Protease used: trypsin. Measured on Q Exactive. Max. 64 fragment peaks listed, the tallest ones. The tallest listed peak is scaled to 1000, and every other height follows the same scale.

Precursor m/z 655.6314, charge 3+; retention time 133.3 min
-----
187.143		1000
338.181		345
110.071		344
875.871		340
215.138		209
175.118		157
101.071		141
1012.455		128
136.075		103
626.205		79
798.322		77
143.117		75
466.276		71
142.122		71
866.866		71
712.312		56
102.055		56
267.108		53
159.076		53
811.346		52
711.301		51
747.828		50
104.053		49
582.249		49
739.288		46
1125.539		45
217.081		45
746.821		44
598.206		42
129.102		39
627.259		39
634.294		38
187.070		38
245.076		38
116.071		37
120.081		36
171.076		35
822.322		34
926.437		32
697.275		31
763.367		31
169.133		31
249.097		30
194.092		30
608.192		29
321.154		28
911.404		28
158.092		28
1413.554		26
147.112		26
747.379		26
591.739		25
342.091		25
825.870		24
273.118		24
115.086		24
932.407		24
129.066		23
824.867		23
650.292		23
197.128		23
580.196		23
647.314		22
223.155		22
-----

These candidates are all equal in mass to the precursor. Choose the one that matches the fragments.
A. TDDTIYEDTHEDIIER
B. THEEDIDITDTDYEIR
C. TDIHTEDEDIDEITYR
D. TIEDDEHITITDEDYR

Option D. How many b and y ions does each candidate match? 3 for A, 5 for B, 5 for C and 12 for D.

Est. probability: 99%
Annotated peaks:
175.12  y1
338.18  y2
582.25  y4
697.28  y5
798.32  y6
911.40  y7
1012.46  y8
1125.54  y9
811.35  y13++
875.87  y14++
932.41  y15++
215.14  b2
158.09  y1-NH3
321.15  y2-NH3
866.87  y14-H2O++
197.13  b2-H2O
822.32  b7-H2O
747.83  b13-H2O++
187.14  a2
217.08  int. TD
245.08  int. ED
249.10  int. EH-H2O
267.11  int. EH
102.06  imm(E)
110.07  imm(H)
136.08  imm(Y)